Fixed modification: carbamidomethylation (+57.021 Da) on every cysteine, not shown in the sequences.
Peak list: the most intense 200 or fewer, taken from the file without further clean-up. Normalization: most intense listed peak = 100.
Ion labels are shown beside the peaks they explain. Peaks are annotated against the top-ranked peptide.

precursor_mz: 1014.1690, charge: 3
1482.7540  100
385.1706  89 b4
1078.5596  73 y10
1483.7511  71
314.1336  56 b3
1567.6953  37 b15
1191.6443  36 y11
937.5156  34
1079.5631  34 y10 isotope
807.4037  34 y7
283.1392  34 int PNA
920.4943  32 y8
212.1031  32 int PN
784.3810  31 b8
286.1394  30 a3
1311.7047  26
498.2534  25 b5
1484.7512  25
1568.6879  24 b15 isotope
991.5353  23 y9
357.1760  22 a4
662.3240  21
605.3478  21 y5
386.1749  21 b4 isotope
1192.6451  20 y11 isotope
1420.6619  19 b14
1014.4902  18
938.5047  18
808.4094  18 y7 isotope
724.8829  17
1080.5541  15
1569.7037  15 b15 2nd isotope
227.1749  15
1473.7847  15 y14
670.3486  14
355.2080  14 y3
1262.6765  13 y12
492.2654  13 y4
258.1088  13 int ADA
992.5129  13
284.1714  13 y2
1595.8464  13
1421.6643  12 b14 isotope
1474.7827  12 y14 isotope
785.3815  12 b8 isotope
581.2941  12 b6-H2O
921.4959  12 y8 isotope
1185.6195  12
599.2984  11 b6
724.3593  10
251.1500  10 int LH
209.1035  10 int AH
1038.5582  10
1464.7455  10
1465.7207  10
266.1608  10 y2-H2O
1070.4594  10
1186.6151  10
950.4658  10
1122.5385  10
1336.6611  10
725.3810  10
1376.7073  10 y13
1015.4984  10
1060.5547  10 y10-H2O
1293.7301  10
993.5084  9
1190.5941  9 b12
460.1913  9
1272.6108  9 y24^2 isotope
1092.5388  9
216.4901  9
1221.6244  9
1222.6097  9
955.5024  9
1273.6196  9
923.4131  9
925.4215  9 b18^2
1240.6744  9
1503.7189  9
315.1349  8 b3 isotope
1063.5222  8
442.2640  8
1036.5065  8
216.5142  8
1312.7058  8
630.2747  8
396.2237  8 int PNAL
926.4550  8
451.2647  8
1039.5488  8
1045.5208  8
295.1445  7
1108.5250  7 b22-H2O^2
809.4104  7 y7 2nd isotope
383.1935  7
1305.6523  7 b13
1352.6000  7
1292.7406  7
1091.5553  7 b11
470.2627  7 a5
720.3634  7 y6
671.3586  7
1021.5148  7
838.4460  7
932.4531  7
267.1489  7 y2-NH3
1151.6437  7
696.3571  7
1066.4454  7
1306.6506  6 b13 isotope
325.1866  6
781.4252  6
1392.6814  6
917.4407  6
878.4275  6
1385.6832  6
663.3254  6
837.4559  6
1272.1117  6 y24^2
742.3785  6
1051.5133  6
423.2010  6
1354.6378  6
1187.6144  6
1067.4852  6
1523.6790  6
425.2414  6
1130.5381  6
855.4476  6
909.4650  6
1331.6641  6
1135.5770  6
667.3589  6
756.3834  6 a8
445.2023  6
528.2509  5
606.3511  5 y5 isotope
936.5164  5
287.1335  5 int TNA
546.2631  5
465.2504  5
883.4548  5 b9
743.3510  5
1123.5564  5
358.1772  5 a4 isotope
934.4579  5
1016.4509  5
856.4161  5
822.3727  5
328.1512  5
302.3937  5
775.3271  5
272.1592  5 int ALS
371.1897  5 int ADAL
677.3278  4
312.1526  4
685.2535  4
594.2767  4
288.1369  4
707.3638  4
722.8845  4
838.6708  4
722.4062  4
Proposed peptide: [Formyl]-VADALTNAVAHVDDM[Oxidation]PNALSALSDLHAHK 0.90
Precursor mass error: +4.3 ppm
Explained intensity: 51%
Backbone bonds with an ion: 23 of 28
Taxon: Homo sapiens
Neutral mass: 3039.485 Da

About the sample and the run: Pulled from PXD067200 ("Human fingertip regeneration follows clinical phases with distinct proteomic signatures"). Origin (species): Homo sapiens. Sample conditions: material: wound fluid; clinical group: fingertip amputation wound; treatment: silicone finger cap. Enzyme: trypsin. Tandem mass spectra were obtained on Q Exactive HF.